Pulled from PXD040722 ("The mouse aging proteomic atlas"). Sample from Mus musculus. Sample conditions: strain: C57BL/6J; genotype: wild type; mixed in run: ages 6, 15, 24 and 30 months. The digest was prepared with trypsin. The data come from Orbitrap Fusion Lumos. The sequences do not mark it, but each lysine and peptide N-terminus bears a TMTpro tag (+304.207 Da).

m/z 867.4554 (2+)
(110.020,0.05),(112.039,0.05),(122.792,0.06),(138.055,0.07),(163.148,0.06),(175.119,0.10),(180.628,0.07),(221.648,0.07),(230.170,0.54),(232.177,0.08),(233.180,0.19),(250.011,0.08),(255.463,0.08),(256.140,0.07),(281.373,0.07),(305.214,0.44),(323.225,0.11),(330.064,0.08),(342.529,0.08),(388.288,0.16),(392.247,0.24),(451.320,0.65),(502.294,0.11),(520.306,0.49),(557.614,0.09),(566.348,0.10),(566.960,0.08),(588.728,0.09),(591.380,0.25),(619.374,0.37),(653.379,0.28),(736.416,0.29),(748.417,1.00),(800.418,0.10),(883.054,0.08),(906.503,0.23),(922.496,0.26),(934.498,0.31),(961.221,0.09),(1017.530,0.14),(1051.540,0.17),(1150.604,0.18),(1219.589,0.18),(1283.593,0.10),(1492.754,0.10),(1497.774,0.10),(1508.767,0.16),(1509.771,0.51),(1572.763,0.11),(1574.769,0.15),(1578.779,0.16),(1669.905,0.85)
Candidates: {"SQVEWM(+15.99)SDK": 0.99}
Modified residues: oxidation on M6
Chemical formula: C63[13C]14H122N14[15N]4O24S
Calculated mass: 1732.8951 Da
Mass error: +0.7 ppm
Source protein: Cleavage and polyadenylation specificity factor subunit 2 (Cpsf2, O35218)
Position in protein: 282-290
Neutral mass: 1732.896 Da
Stretches of unproven order: none
Assignments:
ion	m/z
cleaved tag	305.214
b1	392.247
y1	451.320
b2-H2O	502.294
b2	520.306
y2	566.348
a3	591.380
b3	619.374
y3	653.379
y4-CH4SO	736.416
b4	748.417
y4	800.418
a5	906.503
y5-CH4SO	922.496
b5	934.498
b6-CH4SO	1017.530
y6-CH4SO	1051.540
y7-CH4SO	1150.604
b8-CH4SO	1219.589
b8	1283.593